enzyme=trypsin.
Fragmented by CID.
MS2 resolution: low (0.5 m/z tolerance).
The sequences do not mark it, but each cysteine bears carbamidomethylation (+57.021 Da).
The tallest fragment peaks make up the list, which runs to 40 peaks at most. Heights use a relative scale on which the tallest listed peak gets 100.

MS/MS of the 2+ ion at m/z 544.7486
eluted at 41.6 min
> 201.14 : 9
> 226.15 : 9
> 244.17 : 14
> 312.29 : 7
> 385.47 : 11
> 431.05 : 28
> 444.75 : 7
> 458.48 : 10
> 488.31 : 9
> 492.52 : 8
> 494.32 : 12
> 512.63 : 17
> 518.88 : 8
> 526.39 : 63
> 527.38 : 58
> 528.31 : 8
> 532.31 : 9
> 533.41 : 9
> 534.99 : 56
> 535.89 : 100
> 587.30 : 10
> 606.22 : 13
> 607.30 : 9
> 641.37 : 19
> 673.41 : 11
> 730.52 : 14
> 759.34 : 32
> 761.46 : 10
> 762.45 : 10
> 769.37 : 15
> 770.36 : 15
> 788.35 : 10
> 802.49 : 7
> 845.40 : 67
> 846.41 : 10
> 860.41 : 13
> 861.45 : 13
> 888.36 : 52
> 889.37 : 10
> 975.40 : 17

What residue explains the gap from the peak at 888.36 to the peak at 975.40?
The spacing of 87.04 matches serine (S), whose residue mass is 87.03.

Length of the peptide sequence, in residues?
Peptide length = 9 residues.

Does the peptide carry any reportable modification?
Nope.

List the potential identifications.
LSEGDYYNK
Chance of being right: 0.99

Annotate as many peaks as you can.
m/z 535.89: prec-H2O++
m/z 888.36: y7+
m/z 759.34: y6+
m/z 975.40: y8+
m/z 244.17: y2-NH3+
m/z 889.37: y7+ iso1
m/z 587.30: y4+
m/z 201.14: b2+
m/z 488.31: y8++
m/z 312.29: b3-H2O+
m/z 444.75: y7++

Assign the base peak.
Assignment for m/z 535.89: prec-H2O++, i.e. the whole peptide after loss of water.